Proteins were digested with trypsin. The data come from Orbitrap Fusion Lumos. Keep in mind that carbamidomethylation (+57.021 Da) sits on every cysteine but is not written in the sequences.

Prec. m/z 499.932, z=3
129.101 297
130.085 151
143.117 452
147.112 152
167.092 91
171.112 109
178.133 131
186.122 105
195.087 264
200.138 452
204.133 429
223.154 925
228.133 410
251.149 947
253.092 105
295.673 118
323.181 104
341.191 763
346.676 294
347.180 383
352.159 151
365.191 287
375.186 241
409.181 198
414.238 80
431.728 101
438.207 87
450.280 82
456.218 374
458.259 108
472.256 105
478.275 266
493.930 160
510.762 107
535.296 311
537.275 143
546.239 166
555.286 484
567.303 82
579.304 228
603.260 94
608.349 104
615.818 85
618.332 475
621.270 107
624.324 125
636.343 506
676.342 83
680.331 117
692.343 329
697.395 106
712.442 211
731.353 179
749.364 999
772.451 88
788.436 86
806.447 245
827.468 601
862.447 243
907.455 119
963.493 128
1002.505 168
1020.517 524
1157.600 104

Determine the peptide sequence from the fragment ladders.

Precursor record: m/z 499.932 | charge 3+ | neutral mass 1496.774 Da.

y series, reading in from the C-terminus, initial value water plus a proton (19.018):
y1 147.112: +128.094 = K
y2 204.133: +57.021 = G
y3 341.191: +137.058 = H
y4 456.218: +115.027 = D
y5 555.286: +99.068 = V
y6 692.343: +137.057 = H
y7 749.364: +57.021 = G
y8 862.447: +113.083 = L/I
y9 963.493: +101.046 = T
y10 1020.517: +57.024 = G
Interval from the last y ion to the full peptide (MH+): 477.26 = a stretch that the mass alone does not identify

b series, read from the N-terminus, starting from a proton (1.007):
b2 251.149: +250.142 = possibly H + L/I
b3 365.191: +114.042 = N
b4 478.275: +113.084 = L/I
b5 535.296: +57.021 = G
b6 636.343: +101.047 = T
b8 806.447: +170.104 = possibly A + V, or G + L/I
b(n) 1157.600: +351.153 = a stretch that the mass alone does not identify
Step from the last b ion to MH+ less water: 322.17 = a stretch that the mass alone does not identify

Together the steps give (250.142 Da)NLGTLGHVDHGK, with each open stretch written as its mass. I and L are not distinguished.

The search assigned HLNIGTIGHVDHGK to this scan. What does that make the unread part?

The gap of 250.142 is HL, calculated 250.143.
Calculated mass 1496.785 Da; observed 1496.774 Da.

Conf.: confident, 99%
Interpreted peaks:
- y(1)-H2O+, 129.101
- y(1)-NH3+, 130.085
- internal IG-CO, 143.117
- y(1)+, 147.112
- internal GH-CO, 167.092
- internal IG, 171.112
- y(2)-H2O+, 186.122
- internal GH, 195.087
- internal LN-CO, 200.138
- y(2)+, 204.133
- a(2)+, 223.154
- internal LN, 228.133
- b(2)+, 251.149
- internal DH, 253.092
- y(3)-H2O+, 323.181
- y(3)+, 341.191
- y(6)++, 346.676
- b(3)-H2O+, 347.180
- internal HVD, 352.159
- b(3)+, 365.191
- y(7)++, 375.186
- internal GHVD, 409.181
- y(8)++, 431.728
- y(4)-H2O+, 438.207
- a(4)+, 450.280
- y(4)+, 456.218
- b(9)++, 472.256
- b(4)+, 478.275
- precursor-H2O+++, 493.930
- y(10)++, 510.762
- b(5)+, 535.296
- y(5)-H2O+, 537.275
- y(5)+, 555.286
- y(11)++, 567.303
- b(11)++, 579.304
- a(6)+, 608.349
- y(12)-NH3++, 615.818
- b(6)-H2O+, 618.332
- y(12)++, 624.324
- b(6)+, 636.343
- b(13)++, 676.342
- y(6)+, 692.343
- y(7)-H2O+, 731.353
- y(7)+, 749.364
- b(8)-H2O+, 788.436
- b(8)+, 806.447
- y(8)+, 862.447
- y(9)+, 963.493
- y(10)-H2O+, 1002.505
- y(10)+, 1020.517
- b(11)+, 1157.600